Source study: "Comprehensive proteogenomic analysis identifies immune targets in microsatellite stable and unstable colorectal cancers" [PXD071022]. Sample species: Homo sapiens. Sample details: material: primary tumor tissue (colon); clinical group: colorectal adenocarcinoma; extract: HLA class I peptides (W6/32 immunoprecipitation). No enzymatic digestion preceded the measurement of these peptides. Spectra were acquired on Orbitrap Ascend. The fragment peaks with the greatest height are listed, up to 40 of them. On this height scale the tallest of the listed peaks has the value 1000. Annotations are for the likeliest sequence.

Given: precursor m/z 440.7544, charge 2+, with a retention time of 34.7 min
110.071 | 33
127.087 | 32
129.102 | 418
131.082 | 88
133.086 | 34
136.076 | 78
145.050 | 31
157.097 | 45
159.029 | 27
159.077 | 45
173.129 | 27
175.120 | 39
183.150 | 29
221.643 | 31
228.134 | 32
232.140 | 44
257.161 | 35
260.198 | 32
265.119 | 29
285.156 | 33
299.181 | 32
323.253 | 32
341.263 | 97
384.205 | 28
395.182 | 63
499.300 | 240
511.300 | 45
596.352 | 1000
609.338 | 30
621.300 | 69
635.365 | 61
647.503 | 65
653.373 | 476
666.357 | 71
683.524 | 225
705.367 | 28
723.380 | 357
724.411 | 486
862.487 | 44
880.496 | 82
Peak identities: 129.102: a2, 157.097: b2, 175.120: y1, 228.134: b3, 232.140: y2, 257.161: a4, 285.156: b4, 499.300: y5, 596.352: y6, 653.373: y7, 724.411: y8, 880.496: parent
Top hit: GVAGPGPIGR (0.99)
Mods: none; Chemical formula: C38H65N13O11; Calculated mass: 879.4926 Da; Precursor mass error: +1.8 ppm; Matched intensity: 62%; Bond coverage: 6 of 9; Neutral mass: 879.494 Da; Stretches of unproven order: G1-V2, G6-I8